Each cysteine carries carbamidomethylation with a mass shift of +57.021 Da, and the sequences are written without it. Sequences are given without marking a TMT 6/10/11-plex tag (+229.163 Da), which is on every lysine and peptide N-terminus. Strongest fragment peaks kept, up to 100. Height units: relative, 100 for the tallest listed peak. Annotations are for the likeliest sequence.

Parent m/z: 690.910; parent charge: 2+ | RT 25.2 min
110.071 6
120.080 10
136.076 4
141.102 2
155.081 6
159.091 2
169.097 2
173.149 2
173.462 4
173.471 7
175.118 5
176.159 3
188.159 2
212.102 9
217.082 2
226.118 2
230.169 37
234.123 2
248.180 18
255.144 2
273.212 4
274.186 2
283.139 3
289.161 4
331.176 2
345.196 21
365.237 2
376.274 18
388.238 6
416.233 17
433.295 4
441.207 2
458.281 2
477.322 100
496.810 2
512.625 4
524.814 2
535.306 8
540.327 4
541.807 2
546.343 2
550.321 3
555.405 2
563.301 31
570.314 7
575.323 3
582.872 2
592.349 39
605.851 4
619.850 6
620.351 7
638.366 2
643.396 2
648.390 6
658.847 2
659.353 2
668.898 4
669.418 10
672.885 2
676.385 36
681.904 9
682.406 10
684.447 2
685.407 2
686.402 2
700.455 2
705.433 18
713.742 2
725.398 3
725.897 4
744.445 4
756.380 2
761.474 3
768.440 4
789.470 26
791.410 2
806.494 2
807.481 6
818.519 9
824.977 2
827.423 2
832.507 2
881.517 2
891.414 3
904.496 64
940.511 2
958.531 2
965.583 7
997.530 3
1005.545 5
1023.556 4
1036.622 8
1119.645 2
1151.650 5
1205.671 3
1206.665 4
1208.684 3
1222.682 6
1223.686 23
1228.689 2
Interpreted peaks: 376.274 y1+; 477.322 y2+; 592.349 y3+; 705.433 y4+; 818.519 y5+; 965.583 y6+; 1036.622 y7+; 345.196 b1+; 416.233 b2+; 563.301 b3+; 676.385 b4+; 789.470 b5+; 904.496 b6+; 1005.545 b7+; 575.323 y3-NH3+; 388.238 a2+; 535.306 a3+; 648.390 a4+; 761.474 a5+; 681.904 prec-H2O++; 217.082 int N(+0.98)T; 120.080 F immonium; 230.169 intact tag; 682.406 prec-H2O++ iso1
Interpretation: DAFLLN(+0.98)TK - 99%
Mods: deamidation on N6
Intensity explained: 64%
Bond coverage: 7 of 7
Protein match: Peptide hydrolase (CTHT_0000910, G0RYX4)
Position in protein: 444-451
Organism: Chaetomium thermophilum
Precursor neutral mass: 1379.805 Da

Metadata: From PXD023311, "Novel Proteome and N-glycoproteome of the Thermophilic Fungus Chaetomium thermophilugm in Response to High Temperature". Species sampled: Thermochaetoides thermophila. Digestion enzyme: trypsin. Instrument and fragmentation method: Q Exactive Plus, HCD.